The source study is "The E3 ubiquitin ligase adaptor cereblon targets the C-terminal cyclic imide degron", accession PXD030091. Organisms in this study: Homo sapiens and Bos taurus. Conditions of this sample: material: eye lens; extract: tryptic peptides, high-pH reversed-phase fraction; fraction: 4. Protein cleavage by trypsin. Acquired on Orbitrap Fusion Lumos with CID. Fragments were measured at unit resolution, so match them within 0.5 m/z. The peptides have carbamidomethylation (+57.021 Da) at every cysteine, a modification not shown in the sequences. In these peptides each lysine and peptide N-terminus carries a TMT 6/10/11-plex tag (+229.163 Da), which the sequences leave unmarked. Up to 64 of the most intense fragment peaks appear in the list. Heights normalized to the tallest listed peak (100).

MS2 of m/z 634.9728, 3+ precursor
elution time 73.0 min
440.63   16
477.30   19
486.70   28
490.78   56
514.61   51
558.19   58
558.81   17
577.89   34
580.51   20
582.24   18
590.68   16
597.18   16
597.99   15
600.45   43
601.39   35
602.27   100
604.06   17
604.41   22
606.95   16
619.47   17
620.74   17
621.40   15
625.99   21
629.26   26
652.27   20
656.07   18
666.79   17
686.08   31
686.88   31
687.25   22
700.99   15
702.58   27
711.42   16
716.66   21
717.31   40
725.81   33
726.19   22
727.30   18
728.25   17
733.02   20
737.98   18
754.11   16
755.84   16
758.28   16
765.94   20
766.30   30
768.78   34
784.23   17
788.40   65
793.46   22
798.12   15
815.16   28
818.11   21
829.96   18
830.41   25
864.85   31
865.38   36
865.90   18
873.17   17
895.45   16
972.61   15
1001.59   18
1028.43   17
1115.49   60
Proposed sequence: WDAWSGS(-18.01)NAYHIER
Posterior probability: 0.70
Also possible: WDAWS(-18.01)GSNAYHIER (prob. 0.10); WDAWSGSNAYHIE(-18.01)R (prob. 0.05)
Precursor neutral mass: 1901.897 Da
Assignments, taking the likeliest candidate:
486.70	y8++
514.61	y9++
558.19	b8++ or y10++
602.27	b3
629.26	precursor-H2O+++
686.88	y12++
717.31	y5
788.40	y6 or b4
865.38	b13++
1028.43	y9
1115.49	y10 or b8